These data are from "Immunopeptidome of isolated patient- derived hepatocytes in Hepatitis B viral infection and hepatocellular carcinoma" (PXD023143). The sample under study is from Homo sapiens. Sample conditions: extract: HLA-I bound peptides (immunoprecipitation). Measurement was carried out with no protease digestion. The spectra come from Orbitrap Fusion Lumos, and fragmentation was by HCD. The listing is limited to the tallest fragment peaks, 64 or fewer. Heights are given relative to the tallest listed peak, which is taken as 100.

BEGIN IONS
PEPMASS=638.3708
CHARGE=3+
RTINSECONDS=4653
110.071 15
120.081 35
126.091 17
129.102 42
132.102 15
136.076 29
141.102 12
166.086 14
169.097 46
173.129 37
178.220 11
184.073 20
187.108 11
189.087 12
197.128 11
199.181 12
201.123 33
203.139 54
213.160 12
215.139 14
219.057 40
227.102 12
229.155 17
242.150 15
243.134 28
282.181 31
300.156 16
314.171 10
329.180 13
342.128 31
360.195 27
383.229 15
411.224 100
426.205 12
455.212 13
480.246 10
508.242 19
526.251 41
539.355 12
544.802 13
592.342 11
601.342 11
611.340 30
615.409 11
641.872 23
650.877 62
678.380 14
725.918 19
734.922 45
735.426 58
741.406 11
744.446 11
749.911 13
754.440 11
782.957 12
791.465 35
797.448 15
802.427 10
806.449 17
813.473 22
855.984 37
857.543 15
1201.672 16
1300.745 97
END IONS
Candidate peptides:
#1 SEKKISSIQSIVPALEIA 0.90
PTMs: none; Precursor error: +1.3 ppm; Matched intensity: 43%; Protein match: 60 kDa heat shock protein, mitochondrial (HSPD1, P10809); Location: 247-264; Species: Homo sapiens; Measured neutral mass: 1912.091 Da; Stretches of unproven order: S1-S10, P13-A14, I17-A18
What each peak is:
203.139: y2
544.802: b10++
1201.672: b11
601.342: b11++
1300.745: b12
650.877: b12++
734.922: b14++
791.465: b15++
855.984: b16++
314.171: y3-H2O
592.342: b11-H2O++
641.872: b12-H2O++
725.918: b14-H2O++
782.957: b15-NH3++
189.087: a2
282.181: int(PAL)
329.180: int(SIQ)
411.224: int(PALE)
735.426: b14++ 13C